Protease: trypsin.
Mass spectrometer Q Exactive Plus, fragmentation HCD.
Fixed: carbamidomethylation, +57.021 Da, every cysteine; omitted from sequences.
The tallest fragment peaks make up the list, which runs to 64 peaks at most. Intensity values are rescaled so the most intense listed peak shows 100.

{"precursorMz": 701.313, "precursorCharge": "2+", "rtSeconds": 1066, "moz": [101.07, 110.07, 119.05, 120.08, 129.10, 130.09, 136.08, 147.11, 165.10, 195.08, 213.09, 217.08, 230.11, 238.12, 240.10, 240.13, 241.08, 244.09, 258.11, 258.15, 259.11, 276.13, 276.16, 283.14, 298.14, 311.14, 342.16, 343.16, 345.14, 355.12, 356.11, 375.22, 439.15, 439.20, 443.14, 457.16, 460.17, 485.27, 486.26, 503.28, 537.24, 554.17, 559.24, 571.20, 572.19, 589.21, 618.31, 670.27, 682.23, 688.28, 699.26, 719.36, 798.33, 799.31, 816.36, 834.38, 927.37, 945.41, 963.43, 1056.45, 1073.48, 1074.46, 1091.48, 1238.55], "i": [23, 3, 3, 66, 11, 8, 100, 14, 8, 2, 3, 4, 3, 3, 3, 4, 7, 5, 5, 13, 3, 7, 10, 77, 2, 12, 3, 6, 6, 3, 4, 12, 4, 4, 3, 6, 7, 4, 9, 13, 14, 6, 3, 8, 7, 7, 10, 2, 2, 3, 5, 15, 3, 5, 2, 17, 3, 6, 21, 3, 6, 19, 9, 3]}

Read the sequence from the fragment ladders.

The neutral mass calculated from the precursor m/z 701.313 and charge 2+ is 1400.611 Da.

Start at 19.018 (water plus a proton) and follow the y series from the C-terminus:
y1 147.11: +128.09 = K
y2 276.16: +129.05 = E
y3 375.22: +99.06 = V
y4 503.28: +128.06 = Q
y5 618.31: +115.03 = D
y6 719.36: +101.05 = T
y7 834.38: +115.02 = D
y8 963.43: +129.05 = E
y9 1091.48: +128.05 = Q
y10 1238.55: +147.07 = F
MH+ exceeds the last y ion by 163.07, corresponding to Y

Take a proton (1.007) as the start and read the b series from the N-terminus:
b2 311.14: +310.13 = tentatively F + Y, order unknown
b3 439.20: +128.06 = Q

The peptide that matches is YFQEDTDQVEK, with a calculated mass of 1400.610 Da.

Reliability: 99%
Assignments: 101.07: imm Q, 120.08: imm F, 129.10: y1-H2O, 130.09: y1-NH3, 136.08: imm Y, 147.11: y1, 217.08: internal DT, 230.11: internal QE-CO, 240.10: internal QE-H2O, 244.09: internal DQ, 258.11: internal QE, 258.15: y2-H2O, 276.13: internal FQ, 276.16: y2, 283.14: a2, 311.14: b2, 343.16: internal DQV, 345.14: internal TDQ, 375.22: y3, 439.20: b3, 460.17: internal DTDQ, 485.27: y4-H2O, 486.26: y4-NH3, 503.28: y4, 537.24: y9-H2O++, 618.31: y5, 719.36: y6, 834.38: y7, 945.41: y8-H2O, 963.43: y8, 1073.48: y9-H2O, 1074.46: y9-NH3, 1091.48: y9, 1238.55: y10